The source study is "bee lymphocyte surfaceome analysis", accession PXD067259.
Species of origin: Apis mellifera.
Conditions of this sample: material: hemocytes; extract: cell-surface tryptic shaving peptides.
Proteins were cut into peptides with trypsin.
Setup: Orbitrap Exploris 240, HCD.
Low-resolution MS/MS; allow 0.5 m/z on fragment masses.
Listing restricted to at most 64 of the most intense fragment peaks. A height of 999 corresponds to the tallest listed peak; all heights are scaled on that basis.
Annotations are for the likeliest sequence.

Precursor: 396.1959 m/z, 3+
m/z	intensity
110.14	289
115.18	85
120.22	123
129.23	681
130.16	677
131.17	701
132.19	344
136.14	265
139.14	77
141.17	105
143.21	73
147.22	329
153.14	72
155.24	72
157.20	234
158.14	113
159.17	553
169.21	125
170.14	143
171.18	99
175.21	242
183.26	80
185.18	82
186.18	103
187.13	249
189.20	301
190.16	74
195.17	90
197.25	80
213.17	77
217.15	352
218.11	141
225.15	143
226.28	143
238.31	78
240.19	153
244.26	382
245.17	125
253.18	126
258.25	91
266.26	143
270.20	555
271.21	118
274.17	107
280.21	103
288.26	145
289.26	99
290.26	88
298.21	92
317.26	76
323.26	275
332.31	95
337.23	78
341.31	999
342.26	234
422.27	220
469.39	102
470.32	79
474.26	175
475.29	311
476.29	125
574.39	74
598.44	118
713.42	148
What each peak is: y1 147.22, y2 244.26, y3 341.31, y4 469.39, y5 598.44, y6 713.42, b4 474.26, y1-18 129.23, y2-18 226.28, y3-18 323.26, b2-18 298.21, a2 288.26, W immonium 159.17
Putative IDs:
  EWSADEKPPK	99%
Modified residues: none
Share of listed intensity explained: 32%
Bond coverage: 6 of 9
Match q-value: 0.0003
From protein: Aldehyde dehydrogenase (LOC411822, A0A7M7MNI1)
Position in protein: 128-137